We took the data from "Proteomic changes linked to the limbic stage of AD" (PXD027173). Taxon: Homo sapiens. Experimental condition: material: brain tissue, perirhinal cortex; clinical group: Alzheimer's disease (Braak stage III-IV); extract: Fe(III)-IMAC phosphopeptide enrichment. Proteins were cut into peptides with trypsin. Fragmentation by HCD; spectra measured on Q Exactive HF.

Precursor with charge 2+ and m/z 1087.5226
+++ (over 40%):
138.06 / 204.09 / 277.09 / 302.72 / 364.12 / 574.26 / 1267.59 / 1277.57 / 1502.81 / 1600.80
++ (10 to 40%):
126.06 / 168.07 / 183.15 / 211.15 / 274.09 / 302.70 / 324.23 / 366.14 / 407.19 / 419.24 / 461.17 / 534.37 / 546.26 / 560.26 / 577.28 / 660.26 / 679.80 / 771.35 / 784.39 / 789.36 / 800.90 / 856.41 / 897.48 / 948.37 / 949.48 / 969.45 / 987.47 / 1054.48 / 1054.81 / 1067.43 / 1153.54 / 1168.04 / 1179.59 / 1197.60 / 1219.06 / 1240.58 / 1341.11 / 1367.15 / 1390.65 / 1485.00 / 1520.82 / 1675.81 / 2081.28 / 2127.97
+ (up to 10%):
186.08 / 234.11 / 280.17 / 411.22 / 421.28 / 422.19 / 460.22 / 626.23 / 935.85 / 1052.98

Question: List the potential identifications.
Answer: M[+15.9949]ESPIPILPLPT[+79.9663]PDAETEK
P(correct): 0.98

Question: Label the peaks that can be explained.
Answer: 183.15 (int(PI-CO)), 211.15 (int(PI)), 277.09 (b(2)), 324.23 (int(IPI)), 364.12 (b(3)), 421.28 (int(PIPI)), 461.17 (b(4)), 534.37 (int(PIPIL)), 546.26 (a(5)), 560.26 (y(5)-NH3), 574.26 (b(5)), 771.35 (y(7)-H2O), 784.39 (b(7)), 789.36 (y(7)), 800.90 (y(14)++), 897.48 (b(8)), 949.48 (y(17)++), 969.45 (y(9)-H3PO4), 1067.43 (y(9)), 1179.59 (y(11)-H3PO4), 1277.57 (y(11)), 1390.65 (y(12)), 1502.81 (y(14)-H3PO4), 1600.80 (y(14))

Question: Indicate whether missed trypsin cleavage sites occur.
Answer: It has none.

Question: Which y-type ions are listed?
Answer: y7, y9, y11, y12, y14 and y17.